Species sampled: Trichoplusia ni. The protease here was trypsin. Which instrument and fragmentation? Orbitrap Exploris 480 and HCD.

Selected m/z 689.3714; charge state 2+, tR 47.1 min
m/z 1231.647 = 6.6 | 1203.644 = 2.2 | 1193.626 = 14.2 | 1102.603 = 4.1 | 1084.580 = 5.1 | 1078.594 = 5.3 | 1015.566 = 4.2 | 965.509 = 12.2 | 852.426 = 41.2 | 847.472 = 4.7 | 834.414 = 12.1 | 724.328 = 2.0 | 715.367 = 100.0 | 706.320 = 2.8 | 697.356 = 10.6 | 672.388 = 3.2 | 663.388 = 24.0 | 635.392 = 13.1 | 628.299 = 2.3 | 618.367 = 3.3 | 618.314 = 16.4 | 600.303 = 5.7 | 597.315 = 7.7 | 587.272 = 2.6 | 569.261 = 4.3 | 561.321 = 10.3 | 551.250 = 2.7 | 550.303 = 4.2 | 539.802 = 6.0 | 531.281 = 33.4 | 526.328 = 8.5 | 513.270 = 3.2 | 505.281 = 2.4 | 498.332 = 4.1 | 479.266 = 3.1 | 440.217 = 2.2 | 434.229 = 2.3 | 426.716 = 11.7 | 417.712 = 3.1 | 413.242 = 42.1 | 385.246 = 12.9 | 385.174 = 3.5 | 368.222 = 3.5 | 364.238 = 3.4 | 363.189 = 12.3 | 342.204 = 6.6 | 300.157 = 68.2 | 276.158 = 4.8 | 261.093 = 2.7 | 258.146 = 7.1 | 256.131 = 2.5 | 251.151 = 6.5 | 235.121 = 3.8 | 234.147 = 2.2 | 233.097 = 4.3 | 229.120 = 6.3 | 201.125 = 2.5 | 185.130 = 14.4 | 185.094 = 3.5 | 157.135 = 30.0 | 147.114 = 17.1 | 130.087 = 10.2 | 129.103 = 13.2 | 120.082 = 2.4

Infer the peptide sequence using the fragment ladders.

Precursor record: m/z 689.3714 | charge 2+ | neutral mass 1376.728 Da.

y series, C-terminal end first, starting from the mass of water plus a proton (19.018):
y1 147.114: +128.096 = K
y2 276.158: +129.044 = E
y3 363.189: +87.031 = S
y4 434.229: +71.040 = A
y5 531.281: +97.052 = P
y6 618.314: +87.033 = S
y7 715.367: +97.053 = P
y8 852.426: +137.059 = H
y9 965.509: +113.083 = L/I
y10 1078.594: +113.085 = L/I
y11 1193.626: +115.032 = D
What is left from the last y ion to MH+: 184.11 = a gap (could be A + L/I, in either order)

b ladder (N-terminus first), start = proton (1.007):
b2 185.130: +184.123 = a gap (could be A + L/I, in either order)
b3 300.157: +115.027 = D
b4 413.242: +113.085 = L/I
b5 526.328: +113.086 = L/I
b6 663.388: +137.060 = H
b8 847.472: +184.084 = a gap (could be P + S, in either order)
b10 1015.566: +168.094 = a gap (could be A + P, in either order)
b11 1102.603: +87.037 = S
b12 1231.647: +129.044 = E
Whole peptide (MH+, less water) minus the last b ion: 128.08 = K

Sequence with mass gaps: (184.123 Da)DLLHPSPASEK. L stands for leucine or isoleucine, which have the same mass.

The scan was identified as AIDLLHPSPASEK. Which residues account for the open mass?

The gap of 184.123 is AI, calculated 184.121.
Peptide mass: 1376.730 Da (calculated).

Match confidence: 99%
Peak assignments:
y1 147.114
y2 276.158
y3 363.189
y4 434.229
y5 531.281
y6 618.314
y7 715.367
y8 852.426
y8^2+ 426.716
y9 965.509
y10 1078.594
y10^2+ 539.802
y11 1193.626
y11^2+ 597.315
b2 185.130
b3 300.157
b4 413.242
b5 526.328
b6 663.388
b8 847.472
b10 1015.566
b11 1102.603
b12 1231.647
y1-H2O 129.103
y1-NH3 130.087
y2-H2O 258.146
y5-H2O 513.270
y6-H2O 600.303
y7-H2O 697.356
y8-H2O 834.414
y8-H2O^2+ 417.712
b11-H2O 1084.580
a2 157.135
a4 385.246
a5 498.332
a6 635.392
a12 1203.644
internal PS 185.094
internal ID-CO 201.125
internal ID 229.120
internal HP 235.121
internal LH 251.151
internal SPA 256.131
internal IDL 342.204
internal LLH 364.238
internal PASE 385.174
internal PSPAS 440.217
internal DLLH 479.266
internal PSPASE 569.261